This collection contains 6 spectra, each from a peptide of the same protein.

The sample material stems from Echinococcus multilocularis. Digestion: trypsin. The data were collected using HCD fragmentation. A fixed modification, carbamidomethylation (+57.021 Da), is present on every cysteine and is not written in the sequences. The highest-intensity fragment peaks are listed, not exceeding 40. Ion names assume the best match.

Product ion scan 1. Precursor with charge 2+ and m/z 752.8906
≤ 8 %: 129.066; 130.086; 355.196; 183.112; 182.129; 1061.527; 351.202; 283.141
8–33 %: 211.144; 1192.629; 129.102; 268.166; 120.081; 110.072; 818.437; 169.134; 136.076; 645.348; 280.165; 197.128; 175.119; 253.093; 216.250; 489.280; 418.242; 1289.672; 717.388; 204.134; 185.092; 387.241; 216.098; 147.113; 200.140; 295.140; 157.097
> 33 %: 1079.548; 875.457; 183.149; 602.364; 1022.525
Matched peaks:
175.119	y1
418.242	y4
489.280	y5
602.364	y6
717.388	y7
818.437	y8
875.457	y9
1022.525	y10
1079.548	y11
1192.629	y12
1289.672	y13
645.348	y13^2+
129.066	b2
216.098	b3
1061.527	y11-H2O
295.140	b4-H2O
157.097	internal SP-CO
183.149	internal PL-CO
185.092	internal SP
211.144	internal PL
268.166	internal PLG
355.196	internal SPLG
120.081	imm. F
Best match: GASPLGFGTDLAGSVR
Certainty: 99%

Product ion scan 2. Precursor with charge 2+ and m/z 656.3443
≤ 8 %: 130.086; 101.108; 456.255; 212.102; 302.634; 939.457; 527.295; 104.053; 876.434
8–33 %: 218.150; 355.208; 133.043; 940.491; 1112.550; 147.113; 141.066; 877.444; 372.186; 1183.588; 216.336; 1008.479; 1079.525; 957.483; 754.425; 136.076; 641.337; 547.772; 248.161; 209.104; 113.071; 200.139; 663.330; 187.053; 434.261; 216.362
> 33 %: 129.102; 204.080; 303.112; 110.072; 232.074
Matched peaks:
147.113	y1
218.150	y2
355.208	y3
456.255	y4
527.295	y5
641.337	y6
754.425	y7
940.491	y8
1112.550	y10
1183.588	y11
200.139	b2
372.186	b4
957.483	b9
547.772	b10^2+
129.102	y1-H2O
130.086	y1-NH3
939.457	b9-H2O
101.108	a1
110.072	imm. H
Best match: KAGDWLNATHAK
Certainty: 99%

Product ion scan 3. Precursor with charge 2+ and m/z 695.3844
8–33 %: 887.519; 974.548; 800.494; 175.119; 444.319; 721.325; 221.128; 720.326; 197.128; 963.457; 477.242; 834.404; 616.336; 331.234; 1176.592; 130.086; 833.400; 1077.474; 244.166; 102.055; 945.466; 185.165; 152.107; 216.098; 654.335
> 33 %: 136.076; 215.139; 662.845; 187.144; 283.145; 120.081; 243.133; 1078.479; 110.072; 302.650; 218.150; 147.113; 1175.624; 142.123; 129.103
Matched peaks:
147.113	y1
218.150	y2
331.234	y3
444.319	y4
800.494	y8
887.519	y9
974.548	y10
1175.624	y13
215.139	b2
129.103	y1-H2O
130.086	y1-NH3
197.128	b2-H2O
187.144	a2
244.166	a3
216.098	internal TGG
102.055	imm. E
Best match: LTGGSSSGEAVLIAK
Certainty: 99%

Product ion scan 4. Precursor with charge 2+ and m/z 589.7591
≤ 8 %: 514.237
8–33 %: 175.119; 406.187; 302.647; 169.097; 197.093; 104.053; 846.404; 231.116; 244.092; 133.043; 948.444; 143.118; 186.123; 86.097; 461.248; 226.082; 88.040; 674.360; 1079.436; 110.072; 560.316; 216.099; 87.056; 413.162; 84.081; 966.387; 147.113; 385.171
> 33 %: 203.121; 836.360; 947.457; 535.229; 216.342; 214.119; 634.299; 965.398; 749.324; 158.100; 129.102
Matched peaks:
175.119	y1
406.187	y3
535.229	y4
634.299	y5
749.324	y6
836.360	y7
965.398	y8
1079.436	y9
214.119	b2
197.093	b2-NH3
186.123	a2
87.056	imm. N
88.040	imm. D
133.043	imm. C(cam)
Best match: VNESDVEACR
Certainty: 99%
Likely also present: MVTGDNVNTAR (2+), giving b2 231.116, y4 461.248, y5 560.316, y6 674.360, y8 846.404, y9 947.457

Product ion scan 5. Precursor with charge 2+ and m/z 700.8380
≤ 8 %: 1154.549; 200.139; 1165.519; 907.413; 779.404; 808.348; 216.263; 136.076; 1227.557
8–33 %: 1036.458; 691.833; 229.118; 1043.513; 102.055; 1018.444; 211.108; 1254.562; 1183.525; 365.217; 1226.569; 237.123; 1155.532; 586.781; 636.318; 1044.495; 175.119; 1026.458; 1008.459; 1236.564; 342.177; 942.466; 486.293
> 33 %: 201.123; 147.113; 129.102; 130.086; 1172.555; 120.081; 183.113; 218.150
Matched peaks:
147.113	y1
218.150	y2
365.217	y3
779.404	y6
942.466	y7
1043.513	y8
1172.555	y9
586.781	y9^2+
636.318	y10^2+
229.118	b2
907.413	b7
1036.458	b8
1183.525	b9
1254.562	b10
129.102	y1-H2O
130.086	y1-NH3
200.139	y2-H2O
1154.549	y9-H2O
1155.532	y9-NH3
211.108	b2-H2O
1018.444	b8-H2O
1165.519	b9-H2O
102.055	a1
201.123	a2
1008.459	a8
1226.569	a10
691.833	precursor-H2O^2+
120.081	imm. F
136.076	imm. Y
Best match: EVETYREEFAK
Certainty: 99%

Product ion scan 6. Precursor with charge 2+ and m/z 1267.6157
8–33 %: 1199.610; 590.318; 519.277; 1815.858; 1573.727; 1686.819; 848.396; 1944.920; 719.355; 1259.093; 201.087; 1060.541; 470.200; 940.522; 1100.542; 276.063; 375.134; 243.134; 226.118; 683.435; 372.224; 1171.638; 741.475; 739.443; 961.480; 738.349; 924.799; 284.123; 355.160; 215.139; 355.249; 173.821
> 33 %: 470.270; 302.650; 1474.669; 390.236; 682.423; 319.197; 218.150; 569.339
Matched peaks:
218.150	y2
319.197	y3
390.236	y4
519.277	y5
590.318	y6
719.355	y7
848.396	y8
961.480	y9
1060.541	y10
355.249	b3
470.270	b4
569.339	b5
682.423	b6
739.443	b7
940.522	b9
1100.542	b10
1199.610	b11
1474.669	b13
1573.727	b14
1686.819	b15
1815.858	b16
1944.920	b17
372.224	y4-H2O
1259.093	precursor-NH3^2+
201.087	internal EA
215.139	internal IE-CO
243.134	internal IE
276.063	internal CD
375.134	internal VCD
Best match: RVVDVLGSNCVCDVIEEAEATAK
Certainty: 99%

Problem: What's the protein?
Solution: Fatty acid amide hydrolase 1 (EmuJ_000743700, A0A068YC55).

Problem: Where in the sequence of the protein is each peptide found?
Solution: RVVDVLGSNCVCDVIEEAEATAK (110-132), LTGGSSSGEAVLIAK (221-235), GASPLGFGTDLAGSVR (236-251), EVETYREEFAK (463-473), VNESDVEACR (527-536), KAGDWLNATHAK (544-555).

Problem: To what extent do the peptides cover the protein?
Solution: The sequence coverage is 87 of 593 residues, equal to 15%.